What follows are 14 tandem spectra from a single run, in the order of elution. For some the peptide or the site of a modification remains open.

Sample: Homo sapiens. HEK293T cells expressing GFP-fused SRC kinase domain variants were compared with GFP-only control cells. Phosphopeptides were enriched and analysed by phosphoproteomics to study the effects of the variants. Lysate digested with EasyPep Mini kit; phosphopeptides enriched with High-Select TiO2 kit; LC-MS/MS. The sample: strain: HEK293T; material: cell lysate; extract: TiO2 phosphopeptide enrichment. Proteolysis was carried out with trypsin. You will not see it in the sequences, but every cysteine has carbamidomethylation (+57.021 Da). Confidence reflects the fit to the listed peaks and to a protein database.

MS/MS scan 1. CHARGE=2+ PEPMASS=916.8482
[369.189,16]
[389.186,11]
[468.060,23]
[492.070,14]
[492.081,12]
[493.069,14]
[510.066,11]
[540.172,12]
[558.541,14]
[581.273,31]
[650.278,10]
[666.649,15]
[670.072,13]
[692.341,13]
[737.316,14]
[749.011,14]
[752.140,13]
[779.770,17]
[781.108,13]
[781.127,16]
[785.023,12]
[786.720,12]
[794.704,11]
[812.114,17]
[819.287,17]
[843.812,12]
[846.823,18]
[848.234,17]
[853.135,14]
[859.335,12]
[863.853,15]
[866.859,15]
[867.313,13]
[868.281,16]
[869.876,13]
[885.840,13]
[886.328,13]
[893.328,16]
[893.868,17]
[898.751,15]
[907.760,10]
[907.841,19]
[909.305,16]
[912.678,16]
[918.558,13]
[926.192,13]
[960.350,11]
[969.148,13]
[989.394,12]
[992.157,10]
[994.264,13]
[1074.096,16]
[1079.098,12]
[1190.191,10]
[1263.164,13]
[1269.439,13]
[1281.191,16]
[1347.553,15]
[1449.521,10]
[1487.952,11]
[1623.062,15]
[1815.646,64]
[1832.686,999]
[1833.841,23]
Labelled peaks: 650.28 [y5], 737.32 [y6], 989.39 [y8], 389.19 [b3], 540.17 [b8-NH3^2], 907.84 [p-H2O^2], 1832.69 [p]
Proposed peptides:
* KMEPY[Phospho]DDHSNMEEK | high, 90%
Theoretical neutral mass: 1831.6794 Da
Mass error: +1.3 ppm
Explained intensity: 55%
Organism: Homo sapiens
Residues whose order the peaks leave open: K1-E3, P4-D6, D7-H8, N10-K14

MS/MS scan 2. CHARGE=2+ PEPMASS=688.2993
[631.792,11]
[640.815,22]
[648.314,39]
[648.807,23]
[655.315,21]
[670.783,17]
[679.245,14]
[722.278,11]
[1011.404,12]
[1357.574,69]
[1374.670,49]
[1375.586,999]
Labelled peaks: 655.32 [b6], 1375.59 [p]
Proposed peptides:
* RPQSADAY[Phospho]MTR | low, 50%
* RPQSADAYMT[Phospho]R | very low, 10%
* anything else | low, 40%
Too few site-determining ions to place the modification firmly.

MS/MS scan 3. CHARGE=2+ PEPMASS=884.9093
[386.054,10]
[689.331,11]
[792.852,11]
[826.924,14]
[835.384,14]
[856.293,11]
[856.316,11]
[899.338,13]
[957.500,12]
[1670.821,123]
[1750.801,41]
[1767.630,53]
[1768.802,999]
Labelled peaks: 899.34 [y7], 957.50 [b9], 1768.80 [p]
Proposed peptides:
* KGDIDNVKSPEET[Phospho]EK | low, 50%
* KGDIDNVKS[Phospho]PEETEK | very low, 10%
* anything else | low, 40%
Too few site-determining ions to place the modification firmly.

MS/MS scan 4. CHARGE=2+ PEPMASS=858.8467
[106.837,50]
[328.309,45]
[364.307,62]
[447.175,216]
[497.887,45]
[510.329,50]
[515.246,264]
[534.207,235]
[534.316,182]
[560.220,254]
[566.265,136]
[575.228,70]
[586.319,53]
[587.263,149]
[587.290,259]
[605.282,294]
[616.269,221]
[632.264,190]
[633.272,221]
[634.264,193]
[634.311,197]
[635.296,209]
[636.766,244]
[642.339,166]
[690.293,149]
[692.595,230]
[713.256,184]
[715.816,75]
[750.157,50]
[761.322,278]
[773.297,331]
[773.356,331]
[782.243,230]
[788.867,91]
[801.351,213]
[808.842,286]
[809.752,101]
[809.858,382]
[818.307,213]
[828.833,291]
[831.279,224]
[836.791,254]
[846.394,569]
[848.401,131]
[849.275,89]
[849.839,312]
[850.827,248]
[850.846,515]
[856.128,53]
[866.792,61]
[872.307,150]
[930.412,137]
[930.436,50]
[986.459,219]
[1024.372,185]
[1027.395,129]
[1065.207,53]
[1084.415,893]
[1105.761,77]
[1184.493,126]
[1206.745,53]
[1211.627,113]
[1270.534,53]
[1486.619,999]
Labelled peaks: 846.39 [y8], 1027.40 [y9], 1084.42 [y10], 1270.53 [y12], 1486.62 [y14], 447.18 [b4], 534.21 [b5], 633.27 [b6], 690.29 [b7], 986.46 [y10-H3PO4], 605.28 [a6], 809.86 [p-H3PO4^2], 849.84 [p-H2O^2]
Proposed peptides:
* TETDSVGT[Phospho]PQSNGGMR | high, 90%
Theoretical neutral mass: 1715.6822 Da
Mass error: -1.9 ppm
Explained intensity: 36%
Organism: Homo sapiens
Residues whose order the peaks leave open: T1-E2, T3-D4, P9-R16

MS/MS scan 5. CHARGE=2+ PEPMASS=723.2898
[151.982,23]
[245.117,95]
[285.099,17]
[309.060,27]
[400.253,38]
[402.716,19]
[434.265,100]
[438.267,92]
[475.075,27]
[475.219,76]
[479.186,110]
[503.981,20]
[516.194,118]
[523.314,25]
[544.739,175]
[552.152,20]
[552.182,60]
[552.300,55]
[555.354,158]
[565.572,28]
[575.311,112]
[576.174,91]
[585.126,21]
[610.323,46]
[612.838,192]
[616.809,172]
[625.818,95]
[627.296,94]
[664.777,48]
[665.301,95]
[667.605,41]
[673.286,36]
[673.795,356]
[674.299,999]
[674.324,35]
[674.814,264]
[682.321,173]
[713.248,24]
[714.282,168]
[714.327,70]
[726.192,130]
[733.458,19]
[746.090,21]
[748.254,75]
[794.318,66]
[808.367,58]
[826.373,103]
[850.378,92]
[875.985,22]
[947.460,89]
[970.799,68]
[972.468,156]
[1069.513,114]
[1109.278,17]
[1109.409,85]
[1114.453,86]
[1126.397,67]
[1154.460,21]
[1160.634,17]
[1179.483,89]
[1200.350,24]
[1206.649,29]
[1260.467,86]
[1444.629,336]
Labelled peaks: 826.37 [y7], 748.25 [b6], 808.37 [y7-H2O], 947.46 [b9-H3PO4], 1114.45 [b10-H3PO4], 674.30 [p-H3PO4^2], 714.28 [p-H2O^2]
Proposed peptides:
* S[Phospho]HISDQSPLS[Phospho]SK | low, 40%
* S[Phospho]HISDQSPLSS[Phospho]K | very low, 35%
* S[Phospho]HISDQS[Phospho]PLSSK | very low, 10%
* anything else | very low, 15%
Too few site-determining ions to place the modification firmly.
Organism: Homo sapiens

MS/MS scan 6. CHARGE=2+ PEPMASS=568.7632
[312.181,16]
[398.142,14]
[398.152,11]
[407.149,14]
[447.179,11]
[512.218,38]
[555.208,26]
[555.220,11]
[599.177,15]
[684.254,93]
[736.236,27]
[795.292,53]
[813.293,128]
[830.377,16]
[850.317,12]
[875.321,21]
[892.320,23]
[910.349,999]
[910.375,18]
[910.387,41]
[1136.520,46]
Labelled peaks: 312.18 [y2], 555.21 [y3], 684.25 [y4], 813.29 [y5], 407.15 [y5^2], 910.35 [y6], 512.22 [y7^2], 795.29 [y5-H2O], 398.14 [y5-H2O^2], 1136.52 [p], 599.18 [int(PEEY[Phospho])], 736.24 [int(PEEY[Phospho]H)]
Proposed peptides:
* LLPEEY[Phospho]HR | very high, 99%
Theoretical neutral mass: 1135.5063 Da
Mass error: +4.9 ppm
Explained intensity: 90%
Organism: Homo sapiens
Residues whose order the peaks leave open: H7-R8

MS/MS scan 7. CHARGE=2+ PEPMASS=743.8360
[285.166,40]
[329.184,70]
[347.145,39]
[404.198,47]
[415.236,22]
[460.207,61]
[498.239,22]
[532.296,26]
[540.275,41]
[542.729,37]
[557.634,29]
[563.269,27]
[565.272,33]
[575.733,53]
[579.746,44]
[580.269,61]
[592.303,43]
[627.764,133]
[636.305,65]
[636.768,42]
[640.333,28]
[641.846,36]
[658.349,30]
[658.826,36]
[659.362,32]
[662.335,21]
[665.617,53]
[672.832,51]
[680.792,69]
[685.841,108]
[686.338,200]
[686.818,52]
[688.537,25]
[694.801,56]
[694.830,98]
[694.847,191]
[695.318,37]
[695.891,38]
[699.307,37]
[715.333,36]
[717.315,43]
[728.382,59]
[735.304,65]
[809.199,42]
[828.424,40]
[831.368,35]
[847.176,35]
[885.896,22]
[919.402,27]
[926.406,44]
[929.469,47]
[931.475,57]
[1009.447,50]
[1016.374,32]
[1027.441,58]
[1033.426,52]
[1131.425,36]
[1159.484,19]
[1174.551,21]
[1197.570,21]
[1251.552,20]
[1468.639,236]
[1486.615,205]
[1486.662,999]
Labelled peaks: 658.35 [y5], 926.41 [y7], 1027.44 [y8], 579.75 [y9^2], 636.77 [y10^2], 329.18 [b3], 415.24 [y3-NH3], 640.33 [y5-H2O], 828.42 [y7-H3PO4], 929.47 [y8-H3PO4], 1009.45 [y8-H2O], 1174.55 [y10-H3PO4], 627.76 [y10-H2O^2], 694.85 [p-H3PO4^2], 1486.66 [p]
Proposed peptides:
* TLNMTTS[Phospho]PEEKR | moderate, 80%
* TLNMTT[Phospho]SPEEKR | very low, 10%
Too few site-determining ions to place the modification firmly.
Organism: Homo sapiens

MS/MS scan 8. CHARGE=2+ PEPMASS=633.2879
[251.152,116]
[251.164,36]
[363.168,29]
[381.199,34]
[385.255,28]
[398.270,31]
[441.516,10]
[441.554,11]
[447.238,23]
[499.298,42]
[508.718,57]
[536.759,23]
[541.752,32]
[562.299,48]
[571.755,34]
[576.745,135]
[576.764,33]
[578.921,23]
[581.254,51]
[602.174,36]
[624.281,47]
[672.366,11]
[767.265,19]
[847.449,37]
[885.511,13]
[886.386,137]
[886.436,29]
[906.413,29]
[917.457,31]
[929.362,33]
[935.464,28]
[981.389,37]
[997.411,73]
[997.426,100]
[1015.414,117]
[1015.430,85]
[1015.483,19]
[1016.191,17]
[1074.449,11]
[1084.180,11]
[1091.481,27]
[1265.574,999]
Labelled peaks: 385.26 [y3], 499.30 [y4], 886.39 [y7], 1015.43 [y8], 576.75 [y9^2], 251.15 [b2], 767.27 [b6], 997.41 [y8-H2O], 1074.45 [b9-NH3], 624.28 [p-H2O^2], 1265.57 [p]
Proposed peptides:
* LHESY[Phospho]GNPLR | high, 95%
Theoretical neutral mass: 1264.5602 Da
Mass error: +0.9 ppm
Explained intensity: 62%
Organism: Homo sapiens
Residues whose order the peaks leave open: S4-G6, P8-R10

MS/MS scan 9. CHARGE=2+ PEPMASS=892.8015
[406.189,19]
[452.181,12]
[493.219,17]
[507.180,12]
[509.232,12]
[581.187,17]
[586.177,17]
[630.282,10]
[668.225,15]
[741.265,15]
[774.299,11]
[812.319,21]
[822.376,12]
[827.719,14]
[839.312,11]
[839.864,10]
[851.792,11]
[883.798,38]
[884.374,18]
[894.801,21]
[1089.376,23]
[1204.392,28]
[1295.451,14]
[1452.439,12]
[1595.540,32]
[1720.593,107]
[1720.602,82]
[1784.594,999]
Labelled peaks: 406.19 [y3], 493.22 [y4], 630.28 [y5], 1089.38 [y8], 1204.39 [y9], 1595.54 [y12], 581.19 [b4], 883.80 [p-H2O^2], 1784.59 [p]
Proposed peptides:
* [Acetyl]-M[Oxidation]DFEDDY[Phospho]THSACR | moderate, 80%
* [Acetyl]-M[Oxidation]DFEDDYT[Phospho]HSACR | very low, 10%
Too few site-determining ions to place the modification firmly.
Organism: Homo sapiens

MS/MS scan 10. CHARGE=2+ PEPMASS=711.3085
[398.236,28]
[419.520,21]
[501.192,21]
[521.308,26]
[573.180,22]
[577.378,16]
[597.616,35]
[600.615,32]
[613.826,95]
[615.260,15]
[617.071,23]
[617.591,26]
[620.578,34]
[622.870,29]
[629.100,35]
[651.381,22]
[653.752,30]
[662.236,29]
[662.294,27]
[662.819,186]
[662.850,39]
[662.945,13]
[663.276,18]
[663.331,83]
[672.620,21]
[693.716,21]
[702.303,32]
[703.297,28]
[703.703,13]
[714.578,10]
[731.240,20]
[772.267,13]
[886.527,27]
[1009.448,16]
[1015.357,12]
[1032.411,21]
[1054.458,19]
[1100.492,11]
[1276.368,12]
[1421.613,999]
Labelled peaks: 521.31 [y5], 772.27 [b5], 1015.36 [b8], 702.30 [p-H2O^2], 1421.61 [p]
Proposed peptides:
* RQY[Phospho]EDEGGFLK | high, 90%
Theoretical neutral mass: 1420.6024 Da
Mass error: +0.0 ppm
Explained intensity: 50%
Organism: Homo sapiens
Residues whose order the peaks leave open: R1-D5, F9-K11

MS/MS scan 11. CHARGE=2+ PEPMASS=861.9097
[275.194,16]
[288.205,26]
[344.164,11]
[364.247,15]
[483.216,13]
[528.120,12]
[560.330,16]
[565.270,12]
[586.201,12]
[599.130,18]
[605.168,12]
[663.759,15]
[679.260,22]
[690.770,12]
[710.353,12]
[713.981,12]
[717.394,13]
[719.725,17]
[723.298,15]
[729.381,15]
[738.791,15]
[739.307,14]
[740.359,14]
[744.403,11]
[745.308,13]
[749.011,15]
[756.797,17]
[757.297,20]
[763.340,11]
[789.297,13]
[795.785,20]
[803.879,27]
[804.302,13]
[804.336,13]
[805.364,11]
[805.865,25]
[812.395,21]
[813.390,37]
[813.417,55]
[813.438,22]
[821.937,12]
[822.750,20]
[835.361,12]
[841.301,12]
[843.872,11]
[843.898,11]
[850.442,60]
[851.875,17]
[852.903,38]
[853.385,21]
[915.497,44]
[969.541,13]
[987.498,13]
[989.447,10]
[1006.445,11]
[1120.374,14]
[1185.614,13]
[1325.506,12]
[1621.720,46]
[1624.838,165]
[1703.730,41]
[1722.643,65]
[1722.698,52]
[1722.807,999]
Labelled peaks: 288.21 [y2], 717.39 [y7], 915.50 [y9], 805.36 [y17^2], 710.35 [b9-H3PO4], 852.90 [p-H2O^2], 853.39 [p-NH3^2], 1722.81 [p]
Proposed peptides:
* LPSGSGAAS[Phospho]PTGSAVDIR | low, 55%
* anything else | low, 45%

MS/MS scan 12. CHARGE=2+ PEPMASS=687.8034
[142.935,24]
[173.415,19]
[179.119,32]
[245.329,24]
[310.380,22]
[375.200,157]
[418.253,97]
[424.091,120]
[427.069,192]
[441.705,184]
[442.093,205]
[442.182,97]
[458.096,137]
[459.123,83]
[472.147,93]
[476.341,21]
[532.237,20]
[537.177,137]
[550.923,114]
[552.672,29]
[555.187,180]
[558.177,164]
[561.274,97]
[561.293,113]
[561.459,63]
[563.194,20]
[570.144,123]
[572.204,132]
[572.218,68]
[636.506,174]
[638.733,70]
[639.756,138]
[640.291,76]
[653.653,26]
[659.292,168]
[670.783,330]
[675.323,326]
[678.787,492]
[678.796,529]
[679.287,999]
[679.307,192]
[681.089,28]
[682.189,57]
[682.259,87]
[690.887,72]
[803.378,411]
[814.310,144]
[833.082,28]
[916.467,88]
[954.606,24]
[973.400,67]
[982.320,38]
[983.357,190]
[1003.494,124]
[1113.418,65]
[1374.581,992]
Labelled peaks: 375.20 [y3], 561.27 [y4], 675.32 [y5], 803.38 [y6], 916.47 [y7], 1003.49 [y8], 459.12 [b3], 572.22 [b4], 814.31 [b6], 442.09 [b3-NH3], 555.19 [b4-NH3], 682.26 [b5-H2O], 983.36 [b7-NH3], 678.79 [p-H2O^2], 679.29 [p-NH3^2], 1374.58 [p]
Proposed peptides:
* QY[Phospho]SLQNWEAR | high, 90%
Theoretical neutral mass: 1373.5765 Da
Mass error: +11.4 ppm
Explained intensity: 53%
Organism: Homo sapiens
Residues whose order the peaks leave open: Q1-Y2, E8-R10

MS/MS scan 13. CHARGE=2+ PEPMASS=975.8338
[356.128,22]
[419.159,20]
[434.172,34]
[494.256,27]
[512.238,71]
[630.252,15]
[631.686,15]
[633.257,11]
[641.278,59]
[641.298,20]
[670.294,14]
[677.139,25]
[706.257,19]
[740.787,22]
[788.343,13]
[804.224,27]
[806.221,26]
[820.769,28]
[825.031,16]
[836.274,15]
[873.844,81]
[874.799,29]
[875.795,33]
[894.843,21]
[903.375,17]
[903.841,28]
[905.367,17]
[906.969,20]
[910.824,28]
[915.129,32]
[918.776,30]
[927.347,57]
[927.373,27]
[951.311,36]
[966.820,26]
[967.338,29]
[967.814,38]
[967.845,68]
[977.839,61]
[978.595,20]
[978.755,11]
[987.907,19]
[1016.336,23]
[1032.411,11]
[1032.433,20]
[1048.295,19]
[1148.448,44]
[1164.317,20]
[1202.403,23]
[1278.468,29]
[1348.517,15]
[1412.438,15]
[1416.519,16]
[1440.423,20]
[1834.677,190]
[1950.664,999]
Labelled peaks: 512.24 [y4], 641.28 [y5], 788.34 [y6], 903.38 [y7], 1032.41 [y8], 1278.47 [y10], 874.80 [y14^2], 419.16 [b4], 804.22 [b7], 1048.30 [b9], 706.26 [b7-H3PO4], 966.82 [p-H2O^2], 967.34 [p-NH3^2], 1950.66 [p]
Proposed peptides:
* MADTSS[Phospho]MDEDFESDYK | low, 45%
* MADTS[Phospho]SMDEDFESDYK | low, 40%
* anything else | very low, 15%
Too few site-determining ions to place the modification firmly.
Organism: Homo sapiens

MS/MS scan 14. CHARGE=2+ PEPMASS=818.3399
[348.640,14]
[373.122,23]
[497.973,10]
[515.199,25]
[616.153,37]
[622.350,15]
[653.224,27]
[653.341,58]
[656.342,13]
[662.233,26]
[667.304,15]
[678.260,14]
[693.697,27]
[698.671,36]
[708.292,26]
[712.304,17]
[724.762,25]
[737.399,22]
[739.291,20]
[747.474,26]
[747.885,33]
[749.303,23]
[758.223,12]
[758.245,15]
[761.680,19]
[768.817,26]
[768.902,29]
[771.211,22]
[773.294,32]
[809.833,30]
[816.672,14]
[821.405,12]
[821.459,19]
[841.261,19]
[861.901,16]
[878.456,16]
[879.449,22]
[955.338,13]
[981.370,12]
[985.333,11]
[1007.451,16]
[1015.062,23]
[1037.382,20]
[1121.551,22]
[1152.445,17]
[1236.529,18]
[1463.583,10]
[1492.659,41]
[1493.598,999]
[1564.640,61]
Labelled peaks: 653.34 [y5], 878.46 [y8], 1236.53 [y10], 1493.60 [y12], 1564.64 [y13], 515.20 [b5], 758.22 [b6], 809.83 [p-NH3^2], 373.12 [int(PCD)], 616.15 [int(PCDY[Phospho])]
Proposed peptides:
* AAPCDY[Phospho]GPAPAFYR | high, 90%
Theoretical neutral mass: 1634.6589 Da
Mass error: +3.9 ppm
Explained intensity: 61%
Organism: Homo sapiens
Residues whose order the peaks leave open: P3-C4, G7-A9, P10-R14